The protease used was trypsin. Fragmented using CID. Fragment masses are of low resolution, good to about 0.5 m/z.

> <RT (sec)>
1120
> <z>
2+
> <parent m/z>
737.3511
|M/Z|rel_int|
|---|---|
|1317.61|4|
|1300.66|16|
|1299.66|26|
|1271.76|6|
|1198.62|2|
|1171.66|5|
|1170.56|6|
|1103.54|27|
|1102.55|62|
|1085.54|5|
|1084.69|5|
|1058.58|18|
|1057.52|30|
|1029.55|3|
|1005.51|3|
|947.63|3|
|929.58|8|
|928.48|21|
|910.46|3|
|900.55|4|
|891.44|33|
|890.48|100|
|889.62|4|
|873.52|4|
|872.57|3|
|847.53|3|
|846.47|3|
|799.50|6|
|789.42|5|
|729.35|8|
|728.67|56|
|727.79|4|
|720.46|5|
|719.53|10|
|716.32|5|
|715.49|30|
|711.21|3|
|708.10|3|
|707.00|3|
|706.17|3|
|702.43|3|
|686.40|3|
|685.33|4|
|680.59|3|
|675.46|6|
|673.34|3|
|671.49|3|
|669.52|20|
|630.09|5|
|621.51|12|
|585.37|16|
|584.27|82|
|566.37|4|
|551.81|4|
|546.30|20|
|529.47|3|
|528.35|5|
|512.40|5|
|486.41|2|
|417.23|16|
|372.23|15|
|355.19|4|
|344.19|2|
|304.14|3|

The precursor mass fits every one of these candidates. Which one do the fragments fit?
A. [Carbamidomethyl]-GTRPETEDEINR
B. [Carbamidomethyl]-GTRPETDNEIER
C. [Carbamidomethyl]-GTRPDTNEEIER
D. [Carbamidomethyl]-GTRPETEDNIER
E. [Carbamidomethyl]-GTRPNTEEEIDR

Answer: C
Matched b and y ion counts: 7 for A, 15 for B, 20 for C, 13 for D and 8 for E.

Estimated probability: 0.90
Interpreted peaks: 304.14 y2, 417.23 y3, 546.30 y4, 675.46 y5, 789.42 y6, 890.48 y7, 1005.51 y8, 1102.55 y9, 551.81 y9++, 372.23 b3, 584.27 b5, 685.33 b6, 799.50 b7, 928.48 b8, 1057.52 b9, 1170.56 b10, 1299.66 b11, 528.35 y4-H2O, 873.52 y7-NH3, 355.19 b3-NH3, 566.37 b5-H2O, 910.46 b8-H2O, 344.19 a3, 1029.55 a9, 728.67 precursor-H2O++, 585.37 b5 isotope, 891.44 y7 isotope, 929.58 b8 isotope, 1058.58 b9 isotope, 1103.54 y9 isotope, 1171.66 b10 isotope, 1300.66 b11 isotope